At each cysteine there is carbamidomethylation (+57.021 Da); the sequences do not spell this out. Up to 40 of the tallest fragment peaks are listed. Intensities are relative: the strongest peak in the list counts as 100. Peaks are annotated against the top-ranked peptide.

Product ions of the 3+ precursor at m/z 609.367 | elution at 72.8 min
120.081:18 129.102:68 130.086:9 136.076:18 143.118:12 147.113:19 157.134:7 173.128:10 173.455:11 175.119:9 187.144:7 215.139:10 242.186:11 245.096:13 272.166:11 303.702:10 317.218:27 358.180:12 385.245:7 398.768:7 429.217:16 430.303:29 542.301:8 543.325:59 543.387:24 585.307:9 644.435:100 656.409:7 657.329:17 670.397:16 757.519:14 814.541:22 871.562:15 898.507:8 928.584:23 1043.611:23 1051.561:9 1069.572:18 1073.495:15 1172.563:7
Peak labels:
y1 +K: 147.113
y3 +GI: 317.218
y4 +L: 430.303
y5 +L: 543.387
y6 +T: 644.435
y7 +L: 757.519
y8 +G: 814.541
y9 +G: 871.562
y10 +G: 928.584
y11 +D: 1043.611
b2 +IK: 242.186
b6: 670.397
b8 +LD: 898.507
b11 +GGG: 1069.572
y1-H2O: 129.102
y1-NH3: 130.086
y8-H2O^2+: 398.768
b11-H2O: 1051.561
LT-CO internal: 187.144
LT internal: 215.139
PM(+15.99) internal: 245.096
PM(+15.99)L internal: 358.180
GLTL internal: 385.245
PM(+15.99)LA internal: 429.217
PM(+15.99)LAL internal: 542.301
PM(+15.99)LALD internal: 657.329
Matches:
1) IKPM(+15.99)LALDGGGLTLLGIK, probability 0.99
Chemical formula: C83H148N20O23S
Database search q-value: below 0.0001
Measured neutral mass: 1825.079 Da
Order taken from the database: I1-K2, P3-A6, G16-I17

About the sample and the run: The study covers Sulfurospirillum multivorans and Sulfurospirillum cavolei NBRC 109482. Recorded for this sample: material: cells; extract: crude extract, short SDS gel cleanup. Protein cleavage by trypsin. Instrument and fragmentation method: Orbitrap Fusion, HCD.